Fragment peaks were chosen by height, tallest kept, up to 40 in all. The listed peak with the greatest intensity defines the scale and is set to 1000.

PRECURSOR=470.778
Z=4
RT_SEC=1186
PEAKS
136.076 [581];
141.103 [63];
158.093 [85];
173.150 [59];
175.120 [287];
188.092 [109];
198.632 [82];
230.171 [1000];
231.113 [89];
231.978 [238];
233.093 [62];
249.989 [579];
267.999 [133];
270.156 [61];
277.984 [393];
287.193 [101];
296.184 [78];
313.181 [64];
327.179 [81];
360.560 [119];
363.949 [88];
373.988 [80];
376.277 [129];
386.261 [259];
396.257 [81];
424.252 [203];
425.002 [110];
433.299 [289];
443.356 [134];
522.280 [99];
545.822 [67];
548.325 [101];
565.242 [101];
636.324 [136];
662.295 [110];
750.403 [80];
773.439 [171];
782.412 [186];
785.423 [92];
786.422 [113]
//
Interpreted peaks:
| m/z | ion |
|---|---|
| 376.28 | y_1 +K(+229.16) |
| 433.30 | y_2 +G |
| 548.33 | y_3 +D |
| 773.44 | y_5 +PQ |
| 270.16 | b_4²⁺ |
| 327.18 | b_5²⁺ +N |
| 750.40 | b_6 +P |
| 296.18 | b_2-NH3 |
| 522.28 | b_4-NH3 |
| 636.32 | b_5-NH3 |
| 545.82 | b_7-NH3²⁺ |
| 230.17 | whole tag |
Proposed peptide: RRPENPK(+229.16)PQDGK(+229.16)
How sure: 0.99
PTMs: a TMT 6/10/11-plex tag on K7 and a TMT 6/10/11-plex tag on K12 | Backbone bonds with an ion: 7 of 11 | Source protein: Y-box-binding protein 1 (Ybx1, P62960) | Location: 288-299 | Order not shown by the fragments: R1-E4, P8-Q9

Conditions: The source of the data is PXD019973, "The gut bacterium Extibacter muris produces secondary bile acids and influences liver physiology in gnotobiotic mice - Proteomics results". The sample was prepared from Mus musculus. Recorded for this sample: material: liver. The protease here was trypsin. What were the spectra measured on? Q Exactive HF.